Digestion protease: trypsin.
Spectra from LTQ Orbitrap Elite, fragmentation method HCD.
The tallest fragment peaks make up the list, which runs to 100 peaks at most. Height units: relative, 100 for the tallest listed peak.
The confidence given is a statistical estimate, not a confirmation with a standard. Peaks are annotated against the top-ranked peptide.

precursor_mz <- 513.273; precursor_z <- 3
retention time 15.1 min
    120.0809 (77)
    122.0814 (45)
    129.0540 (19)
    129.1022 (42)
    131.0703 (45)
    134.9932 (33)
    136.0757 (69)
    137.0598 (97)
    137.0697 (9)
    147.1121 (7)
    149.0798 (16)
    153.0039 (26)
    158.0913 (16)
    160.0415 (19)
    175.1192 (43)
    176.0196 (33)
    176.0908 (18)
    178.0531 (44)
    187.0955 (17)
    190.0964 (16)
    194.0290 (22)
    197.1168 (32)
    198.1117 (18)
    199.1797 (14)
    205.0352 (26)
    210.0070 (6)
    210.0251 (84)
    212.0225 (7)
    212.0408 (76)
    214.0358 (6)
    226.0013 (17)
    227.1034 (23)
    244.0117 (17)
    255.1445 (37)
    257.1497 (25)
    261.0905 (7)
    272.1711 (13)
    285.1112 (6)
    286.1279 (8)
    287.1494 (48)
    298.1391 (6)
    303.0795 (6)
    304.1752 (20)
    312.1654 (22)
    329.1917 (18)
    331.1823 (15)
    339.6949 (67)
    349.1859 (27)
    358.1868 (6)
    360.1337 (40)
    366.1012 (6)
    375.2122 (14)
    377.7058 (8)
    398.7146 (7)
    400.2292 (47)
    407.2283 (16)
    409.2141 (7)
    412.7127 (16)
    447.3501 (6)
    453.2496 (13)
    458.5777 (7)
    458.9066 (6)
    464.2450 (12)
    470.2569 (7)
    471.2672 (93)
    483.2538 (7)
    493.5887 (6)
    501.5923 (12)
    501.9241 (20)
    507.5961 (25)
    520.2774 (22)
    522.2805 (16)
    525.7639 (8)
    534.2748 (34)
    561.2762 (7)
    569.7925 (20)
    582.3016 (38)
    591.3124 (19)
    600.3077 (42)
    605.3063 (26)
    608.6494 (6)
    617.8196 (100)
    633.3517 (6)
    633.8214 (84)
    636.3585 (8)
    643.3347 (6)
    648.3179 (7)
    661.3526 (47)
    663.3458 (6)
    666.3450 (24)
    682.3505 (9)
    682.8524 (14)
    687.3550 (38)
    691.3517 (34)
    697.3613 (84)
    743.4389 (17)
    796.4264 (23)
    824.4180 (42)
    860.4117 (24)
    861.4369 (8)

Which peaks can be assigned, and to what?
175.1192 → y1 +R
272.1711 → y2 +P
329.1917 → y3 +G
400.2292 → y4 +A
471.2672 → y5 +A
600.3077 → y6 +E
697.3613 → y7 +P
349.1859 → y7++
582.3016 → y10++ +FRY
617.8196 → y11++ +A
464.2450 → y12+++ +R
304.1752 → b2 +FR
375.2122 → b3 +A
522.2805 → b4 +F
339.6949 → b5++ +R
534.2748 → b8++ +YPE
569.7925 → b9++ +A
605.3063 → b10++ +A
633.8214 → b11++ +G
682.3505 → b12++ +P
158.0913 → y1-NH3
255.1445 → y2-NH3
312.1654 → y3-NH3
687.3550 → y12-NH3++
287.1494 → b2-NH3
358.1868 → b3-NH3
661.3526 → b5-NH3
331.1823 → b5-NH3++
824.4180 → b6-NH3
412.7127 → b6-NH3++
525.7639 → b8-NH3++
561.2762 → b9-NH3++
507.5961 → parent-NH3+++
227.1034 → internal PE
298.1391 → internal PEA
120.0809 → F immonium
136.0757 → Y immonium
682.8524 → b12++ 13C

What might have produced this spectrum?
FRAFRYPEAAGPR
Confidence in the match: 99%
Runners-up: none close